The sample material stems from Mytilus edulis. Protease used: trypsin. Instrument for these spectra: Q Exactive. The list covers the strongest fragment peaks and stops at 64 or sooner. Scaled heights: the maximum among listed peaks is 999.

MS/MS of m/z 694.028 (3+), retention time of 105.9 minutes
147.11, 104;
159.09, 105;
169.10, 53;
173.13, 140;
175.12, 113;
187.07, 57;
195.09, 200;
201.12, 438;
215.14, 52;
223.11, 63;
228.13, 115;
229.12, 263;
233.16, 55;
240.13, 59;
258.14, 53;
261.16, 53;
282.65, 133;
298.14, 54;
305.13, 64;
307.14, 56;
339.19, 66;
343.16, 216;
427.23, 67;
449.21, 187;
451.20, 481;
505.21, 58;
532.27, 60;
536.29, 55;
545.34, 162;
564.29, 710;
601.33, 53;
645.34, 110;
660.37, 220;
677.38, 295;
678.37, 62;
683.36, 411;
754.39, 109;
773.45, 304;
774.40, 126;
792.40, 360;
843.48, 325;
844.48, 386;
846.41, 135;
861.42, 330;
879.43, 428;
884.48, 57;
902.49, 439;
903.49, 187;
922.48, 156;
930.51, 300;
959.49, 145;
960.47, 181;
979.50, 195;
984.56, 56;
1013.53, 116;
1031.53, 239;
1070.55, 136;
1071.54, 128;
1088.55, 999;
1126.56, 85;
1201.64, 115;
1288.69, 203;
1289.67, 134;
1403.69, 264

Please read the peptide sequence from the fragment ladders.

Precursor m/z 694.028 at 3+ works out to 2079.062 Da neutral mass.

For the y series, read from the C-terminus and start from water plus a proton (19.018):
y1 147.11: +128.09 = K
y ion 545.34: +398.23 = a gap that this step does not resolve
y ion 660.37: +115.03 = D
y ion 773.45: +113.08 = L/I
y ion 902.49: +129.04 = E
y ion 1031.53: +129.04 = E
y ion 1088.55: +57.02 = G
y ion 1201.64: +113.09 = L/I
y ion 1288.69: +87.05 = S
Delta (MH+ - last y): 791.38 = a gap that this step does not resolve

b-ion series, N-terminus onward, starting at 1.007 (a proton):
b2 195.09: +194.08 = a gap that may be G + H (this step gives no order)
b4 451.20: +256.11 = a mass that would fit Q + Q
b5 564.29: +113.09 = L/I
b6 677.38: +113.09 = L/I
b7 792.40: +115.02 = D
b8 879.43: +87.03 = S

Partial sequence: [gap 194.08][gap 256.11]LLDSLGEELD[gap 398.23]K. Leu and Ile weigh the same, so both are written L.

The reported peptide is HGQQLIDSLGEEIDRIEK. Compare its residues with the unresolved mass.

The gap of 194.08 is HG, calculated 194.080.
The gap of 256.11 is QQ, calculated 256.117.
The gap of 398.23 is RIE, calculated 398.228.
Peptide mass: 2079.060 Da (calculated).

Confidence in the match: 99%
Peak labels: 147.11 -> y1, 173.13 -> SL-CO internal, 187.07 -> GE internal, 195.09 -> b2, 201.12 -> SL internal, 229.12 -> ID internal, 258.14 -> y2-H2O, 282.65 -> b5 2+, 305.13 -> b3-H2O, 339.19 -> b6 2+, 427.23 -> GQQL internal, 451.20 -> b4, 536.29 -> a5, 545.34 -> y4, 564.29 -> b5, 601.33 -> y10 2+, 660.37 -> y5, 677.38 -> b6, 773.45 -> y6, 792.40 -> b7, 846.41 -> b15 2+, 861.42 -> b8-H2O, 879.43 -> b8, 884.48 -> y7-H2O, 902.49 -> y7, 1013.53 -> y8-H2O, 1031.53 -> y8, 1070.55 -> y9-H2O, 1071.54 -> y9-NH3, 1088.55 -> y9, 1201.64 -> y10, 1288.69 -> y11, 1403.69 -> y12